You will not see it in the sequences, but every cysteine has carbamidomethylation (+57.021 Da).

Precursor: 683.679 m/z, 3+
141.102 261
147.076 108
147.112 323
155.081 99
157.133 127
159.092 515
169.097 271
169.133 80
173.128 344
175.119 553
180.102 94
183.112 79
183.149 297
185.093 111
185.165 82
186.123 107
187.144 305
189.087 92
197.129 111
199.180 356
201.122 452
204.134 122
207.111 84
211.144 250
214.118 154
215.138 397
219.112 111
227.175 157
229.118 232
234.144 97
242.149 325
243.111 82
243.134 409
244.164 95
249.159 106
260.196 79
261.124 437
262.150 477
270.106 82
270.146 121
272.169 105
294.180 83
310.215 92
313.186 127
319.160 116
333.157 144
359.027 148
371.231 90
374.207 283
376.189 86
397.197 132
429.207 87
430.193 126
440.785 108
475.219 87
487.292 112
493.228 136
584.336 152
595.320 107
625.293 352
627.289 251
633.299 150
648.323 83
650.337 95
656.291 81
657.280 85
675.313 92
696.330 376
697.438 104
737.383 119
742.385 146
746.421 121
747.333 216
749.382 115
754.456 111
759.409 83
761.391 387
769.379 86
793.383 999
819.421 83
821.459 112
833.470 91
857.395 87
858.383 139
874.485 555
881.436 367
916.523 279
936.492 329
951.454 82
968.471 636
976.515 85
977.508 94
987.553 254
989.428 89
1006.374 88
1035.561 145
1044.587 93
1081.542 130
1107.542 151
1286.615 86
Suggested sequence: YSLEYIQALSGSSFDQIK 90%
Modified residues: none
Formula: C93H141N21O31
Calculated mass: 2048.0102 Da
Bonds covered: 8 of 17
Protein match: Uroporphyrinogen-III synthase (Uros, P51163)
Precursor neutral mass: 2048.015 Da
Peak identities: b8 = 968.471, y8 = 881.436, y1 = 147.112, b4 = 493.228, y6 = 737.383, y3-NH3 = 371.231, b4-H2O = 475.219, b6 = 769.379, b5 = 656.291, y2 = 260.196

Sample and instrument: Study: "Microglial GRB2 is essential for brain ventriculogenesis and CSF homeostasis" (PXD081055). The sample under study is from Mus musculus. The digesting enzyme was trypsin. The peptide ions were fragmented by HCD; the mass spectrometer was Q Exactive Plus.